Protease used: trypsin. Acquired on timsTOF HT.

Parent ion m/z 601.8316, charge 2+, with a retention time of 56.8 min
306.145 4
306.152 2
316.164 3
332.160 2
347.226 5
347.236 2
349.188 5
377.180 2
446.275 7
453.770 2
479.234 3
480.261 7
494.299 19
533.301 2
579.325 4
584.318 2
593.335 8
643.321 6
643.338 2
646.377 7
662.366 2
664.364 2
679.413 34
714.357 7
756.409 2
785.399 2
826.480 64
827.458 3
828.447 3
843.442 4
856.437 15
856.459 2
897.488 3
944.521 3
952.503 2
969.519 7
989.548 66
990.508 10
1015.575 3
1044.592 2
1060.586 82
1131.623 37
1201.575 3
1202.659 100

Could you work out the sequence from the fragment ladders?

For the precursor at m/z 601.8316 in charge state 2+, the neutral mass is 1201.649 Da.

Start at 19.018 (water plus a proton) and follow the y series from the C-terminus:
y? 347.226: +328.208 = a gap, not read here
y? 494.299: +147.073 = F
y? 679.413: +185.114 = K(+57.02)
y? 826.480: +147.067 = F
y? 989.548: +163.068 = Y
y? 1060.586: +71.038 = A
y? 1131.623: +71.037 = A
Gap from the last y ion to MH+: 71.03 = A

The b series is read from the N-terminus and starts from a proton (1.007):
b? 377.180: +376.173 = a gap, not read here
b? 856.437: +479.257 = a gap, not read here
b? 969.519: +113.082 = L/I
Whole peptide (MH+, less water) minus the last b ion: 215.13 = perhaps K + S (order unknown)

These steps get as far as AAAYFK[Carbamidomethyl]FL[215.13], leaving the gaps open. L is written for L/I.

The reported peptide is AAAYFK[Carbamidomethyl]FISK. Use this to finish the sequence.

- SK: calculated 215.127, observed 215.13
The whole peptide comes to 1201.650 Da, against 1201.649 measured.

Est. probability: 0.90
What each peak is:
306.145 → internal AAY
347.226 → y3
349.188 → a4
377.180 → b4
446.275 → internal K[Carbamidomethyl]FI
480.261 → internal FK[Carbamidomethyl]F
494.299 → y4
643.321 → internal YFK[Carbamidomethyl]F
679.413 → y5
826.480 → y6
828.447 → a7
856.437 → b7
952.503 → b8-NH3
969.519 → b8
989.548 → y7
1060.586 → y8
1131.623 → y9
1202.659 → precursor